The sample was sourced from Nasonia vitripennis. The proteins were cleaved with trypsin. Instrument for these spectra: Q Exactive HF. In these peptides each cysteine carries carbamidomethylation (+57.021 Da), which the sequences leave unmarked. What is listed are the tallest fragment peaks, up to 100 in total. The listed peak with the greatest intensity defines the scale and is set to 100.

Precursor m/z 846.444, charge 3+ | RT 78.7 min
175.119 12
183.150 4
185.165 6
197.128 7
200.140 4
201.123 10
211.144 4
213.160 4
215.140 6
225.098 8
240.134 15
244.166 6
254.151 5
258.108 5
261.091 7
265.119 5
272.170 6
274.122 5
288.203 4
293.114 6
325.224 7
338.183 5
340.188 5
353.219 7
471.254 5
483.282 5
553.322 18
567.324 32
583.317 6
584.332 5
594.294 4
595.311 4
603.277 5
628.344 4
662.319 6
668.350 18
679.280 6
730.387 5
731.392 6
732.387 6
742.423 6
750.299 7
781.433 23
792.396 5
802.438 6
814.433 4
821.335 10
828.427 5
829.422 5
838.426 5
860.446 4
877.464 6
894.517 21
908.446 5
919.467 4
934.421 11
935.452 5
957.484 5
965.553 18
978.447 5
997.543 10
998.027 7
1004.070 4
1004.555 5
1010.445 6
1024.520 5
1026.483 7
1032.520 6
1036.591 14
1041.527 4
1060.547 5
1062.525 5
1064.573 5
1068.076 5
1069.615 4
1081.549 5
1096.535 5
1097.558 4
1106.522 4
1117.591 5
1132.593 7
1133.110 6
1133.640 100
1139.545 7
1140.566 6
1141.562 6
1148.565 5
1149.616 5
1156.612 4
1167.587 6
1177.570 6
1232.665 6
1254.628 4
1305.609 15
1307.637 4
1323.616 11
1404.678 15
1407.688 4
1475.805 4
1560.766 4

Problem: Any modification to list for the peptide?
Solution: No, none to report.

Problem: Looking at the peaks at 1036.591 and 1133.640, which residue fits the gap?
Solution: Subtraction gives 97.049, which matches the residue mass of proline (P) (97.053).

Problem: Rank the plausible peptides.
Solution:
  AAMEEFAAIKDQVPAAILDQHLR - 99%

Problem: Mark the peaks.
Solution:
175.119  y1
197.128  internal-VP
240.134  internal-PAA
261.091  internal-ME
274.122  b3
288.203  y2
353.219  internal-PAAI
471.254  internal-KDQV
483.282  y8 2+
553.322  y4
567.324  y10 2+
668.350  y5
679.280  b6
750.299  b7
781.433  y6
802.438  y14 2+
821.335  b8
894.517  y7
934.421  b9
965.553  y8
1036.591  y9
1062.525  b10
1068.076  y19 2+
1132.593  y20 2+
1133.640  y10
1177.570  b11
1305.609  b12
1404.678  b13
1475.805  y13

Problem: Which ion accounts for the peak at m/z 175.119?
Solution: The peak at m/z 175.119 is the ion y1, which here means the last residue (R), charge 1+.

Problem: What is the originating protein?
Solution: SWI/SNF complex subunit SMARCC2 (A0A7M7H7W5), residues 726 to 748.

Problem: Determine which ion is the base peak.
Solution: The signal at m/z 1133.640 is annotated y10: the last 10 residues (PAAILDQHLR), charge 1+.

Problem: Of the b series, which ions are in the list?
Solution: b3, b6, b7, b8, b9, b10, b11, b12 and b13.